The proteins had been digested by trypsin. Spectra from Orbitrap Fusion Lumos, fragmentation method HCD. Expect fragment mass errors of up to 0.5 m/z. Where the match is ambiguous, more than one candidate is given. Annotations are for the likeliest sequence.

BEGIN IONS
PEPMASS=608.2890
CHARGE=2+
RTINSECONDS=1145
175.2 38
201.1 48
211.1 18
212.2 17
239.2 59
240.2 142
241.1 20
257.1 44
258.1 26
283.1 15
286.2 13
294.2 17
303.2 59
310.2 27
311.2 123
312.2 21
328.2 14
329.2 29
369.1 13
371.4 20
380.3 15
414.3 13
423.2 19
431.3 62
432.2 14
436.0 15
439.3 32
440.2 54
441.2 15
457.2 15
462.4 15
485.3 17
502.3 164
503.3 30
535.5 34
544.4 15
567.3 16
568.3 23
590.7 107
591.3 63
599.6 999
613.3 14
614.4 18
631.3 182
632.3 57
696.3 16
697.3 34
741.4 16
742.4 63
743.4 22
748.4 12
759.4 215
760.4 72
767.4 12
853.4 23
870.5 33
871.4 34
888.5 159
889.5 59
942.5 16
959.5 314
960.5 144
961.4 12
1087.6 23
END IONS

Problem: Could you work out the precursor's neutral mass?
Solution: M = (m/z − 1.00728) × 2 = 1214.563 Da.

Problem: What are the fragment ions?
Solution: y1 +R = 175.2; y2 +Q = 303.2; y3 +Q = 431.3; y4 +A = 502.3; y5 +E = 631.3; y6 +Q = 759.4; y7 +E = 888.5; y8 +A = 959.5; y9 +Q = 1087.6; b2 +QQ = 257.1; y6-NH3 = 742.4; y7-H2O = 870.5; y7-NH3 = 871.4; b2-H2O = 239.2; b2-NH3 = 240.2; b3-H2O = 310.2; b3-NH3 = 311.2; b4-H2O = 439.3; b4-NH3 = 440.2; b5-NH3 = 568.3; b6-NH3 = 697.3; parent-H2O++ = 599.6; y3 isotope = 432.2; b4-NH3 isotope = 441.2; y4 isotope = 503.3; y5 isotope = 632.3; y6-NH3 isotope = 743.4; y6 isotope = 760.4; y7 isotope = 889.5; y8 isotope = 960.5

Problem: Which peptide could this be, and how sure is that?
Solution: QQAEQEAQQR
Match confidence: 0.99

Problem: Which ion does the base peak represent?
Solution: Peak m/z 599.6 -> parent-H2O++: the whole peptide after loss of water.

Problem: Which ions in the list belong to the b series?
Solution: b2.

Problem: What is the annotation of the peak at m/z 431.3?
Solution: The ion at m/z 431.3 is y3, corresponding to the last 3 residues (QQR), charge 1+.

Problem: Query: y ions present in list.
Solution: y1, y2, y3, y4, y5, y6, y7, y8 and y9.